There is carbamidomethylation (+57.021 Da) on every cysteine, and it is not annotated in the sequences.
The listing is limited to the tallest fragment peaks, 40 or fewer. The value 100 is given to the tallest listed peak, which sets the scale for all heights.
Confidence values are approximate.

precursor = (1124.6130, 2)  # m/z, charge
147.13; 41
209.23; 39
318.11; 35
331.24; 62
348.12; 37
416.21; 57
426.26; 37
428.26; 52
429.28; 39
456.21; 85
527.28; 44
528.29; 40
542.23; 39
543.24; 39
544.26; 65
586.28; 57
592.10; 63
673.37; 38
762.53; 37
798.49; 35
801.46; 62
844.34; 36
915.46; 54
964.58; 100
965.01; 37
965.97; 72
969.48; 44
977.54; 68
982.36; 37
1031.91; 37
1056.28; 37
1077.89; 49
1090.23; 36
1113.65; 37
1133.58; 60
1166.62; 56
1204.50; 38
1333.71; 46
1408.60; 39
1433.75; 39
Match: SKDIVTTAVEAGQFNTLAAALK [probable]
Calculated monoisotopic mass: 2247.2111 Da | Mass error: +0.2 ppm | Intensity explained: 29% | Bonds covered: 7 of 21
Ions assigned: {"147.13": "y1", "331.24": "y3", "586.28": "y6", "801.46": "y8", "1133.58": "y11", "1204.50": "y12", "1333.71": "y13", "915.46": "b9", "426.26": "b4-H2O", "798.49": "b8-H2O", "416.21": "a4"}

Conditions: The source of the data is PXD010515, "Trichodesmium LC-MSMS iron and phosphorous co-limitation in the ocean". Derived from Trichodesmium erythraeum IMS101. Experimental condition: strain: IMS101. Protease: trypsin. Tandem mass spectra were obtained on Orbitrap Fusion. Fragment m/z values are accurate only to about 0.5.